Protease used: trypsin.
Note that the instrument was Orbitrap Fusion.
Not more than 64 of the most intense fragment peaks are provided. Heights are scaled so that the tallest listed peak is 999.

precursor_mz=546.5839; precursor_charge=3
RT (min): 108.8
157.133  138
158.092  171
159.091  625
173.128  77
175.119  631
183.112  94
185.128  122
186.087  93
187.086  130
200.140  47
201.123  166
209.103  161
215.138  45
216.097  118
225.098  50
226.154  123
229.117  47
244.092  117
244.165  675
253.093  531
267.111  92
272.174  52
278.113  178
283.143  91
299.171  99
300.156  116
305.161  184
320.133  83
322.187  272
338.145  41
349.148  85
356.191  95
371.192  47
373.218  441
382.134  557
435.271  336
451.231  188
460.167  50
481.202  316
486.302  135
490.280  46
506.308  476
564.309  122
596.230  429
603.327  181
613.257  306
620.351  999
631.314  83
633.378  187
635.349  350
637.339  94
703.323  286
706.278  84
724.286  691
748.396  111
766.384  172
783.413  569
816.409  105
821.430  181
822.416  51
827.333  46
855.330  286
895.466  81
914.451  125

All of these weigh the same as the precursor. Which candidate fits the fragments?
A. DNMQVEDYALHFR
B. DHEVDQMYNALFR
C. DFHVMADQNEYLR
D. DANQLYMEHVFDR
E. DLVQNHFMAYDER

Selected: B, DHEVDQMYNALFR. b and y ion matches: 2 for A, 13 for B, 2 for C, 1 for D and 2 for E.

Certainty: 99%
Explained peaks: int AL-CO (157.133) | y1-NH3 (158.092) | y1 (175.119) | int AL (185.128) | int NA (186.087) | int EV-CO (201.123) | int DQ-CO (216.097) | a2 (225.098) | int EV (229.117) | int DQ (244.092) | b2 (253.093) | int YN (278.113) | int NAL (299.171) | y2-NH3 (305.161) | y2 (322.187) | int YNA (349.148) | b3 (382.134) | y3 (435.271) | b4 (481.202) | y4 (506.308) | b5 (596.230) | y5-NH3 (603.327) | y5 (620.351) | b6-H2O (706.278) | b6 (724.286) | y6-NH3 (766.384) | y6 (783.413) | a7 (827.333) | b7 (855.330) | y7 (914.451)
Probably mixed in: HAELLAWITNEDPK, 3+, precursor 546.28. Ions: b2 (209.103) | y2 (244.165) | b3 (338.145) | b4 (451.231) | b5 (564.309) | b6 (635.349) | y6 (703.323) | y7 (816.409) | b7 (821.430)